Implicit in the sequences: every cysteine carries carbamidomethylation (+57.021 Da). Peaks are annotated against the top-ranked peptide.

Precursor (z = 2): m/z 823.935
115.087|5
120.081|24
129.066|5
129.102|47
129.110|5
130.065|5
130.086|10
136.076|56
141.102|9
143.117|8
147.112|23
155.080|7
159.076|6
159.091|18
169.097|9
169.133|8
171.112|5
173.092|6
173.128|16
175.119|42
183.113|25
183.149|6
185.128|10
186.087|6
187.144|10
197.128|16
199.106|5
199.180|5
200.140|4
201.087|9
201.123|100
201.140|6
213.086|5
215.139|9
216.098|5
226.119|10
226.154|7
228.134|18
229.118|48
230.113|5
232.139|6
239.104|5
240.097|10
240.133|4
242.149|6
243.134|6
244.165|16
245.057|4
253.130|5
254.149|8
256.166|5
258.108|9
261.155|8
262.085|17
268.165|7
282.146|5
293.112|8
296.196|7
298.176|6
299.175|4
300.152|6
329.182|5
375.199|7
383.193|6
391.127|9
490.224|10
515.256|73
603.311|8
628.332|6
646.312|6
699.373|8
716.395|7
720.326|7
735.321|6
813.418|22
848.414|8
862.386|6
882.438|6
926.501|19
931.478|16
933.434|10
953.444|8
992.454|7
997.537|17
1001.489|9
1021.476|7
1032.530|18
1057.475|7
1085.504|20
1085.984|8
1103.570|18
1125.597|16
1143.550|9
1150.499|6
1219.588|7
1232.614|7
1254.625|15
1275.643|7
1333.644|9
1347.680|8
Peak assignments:
147.11 y1+ +K
261.16 y2+ +N
375.20 y3+ +N
490.22 y4+ +D
603.31 y5+ +L
1032.53 y9+
1103.57 y10+ +A
1232.61 y11+ +E
1333.64 y12+ +T
201.12 b2+ +VT
931.48 b9+
129.10 y1-H2O+
130.09 y1-NH3+
699.37 y6-NH3+
183.11 b2-H2O+
296.20 b3-H2O+
173.13 a2+
329.18 SQL internal
ID: VTLTEATSQLLDNNK
Estimated confidence: firm
Theoretical neutral mass: 1645.8523 Da; Intensity explained: 28%; Backbone bonds with an ion: 11 of 14; From protein: Isocitrate dehydrogenase (NADP(+)) (PANT1444_LOCUS1262, A0A7S0H6H7); Location: 657-671

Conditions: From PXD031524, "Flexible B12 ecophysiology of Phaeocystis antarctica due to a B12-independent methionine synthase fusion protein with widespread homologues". Material from Phaeocystis antarctica was analysed. The proteins had been digested by trypsin. Instrument: Q Exactive.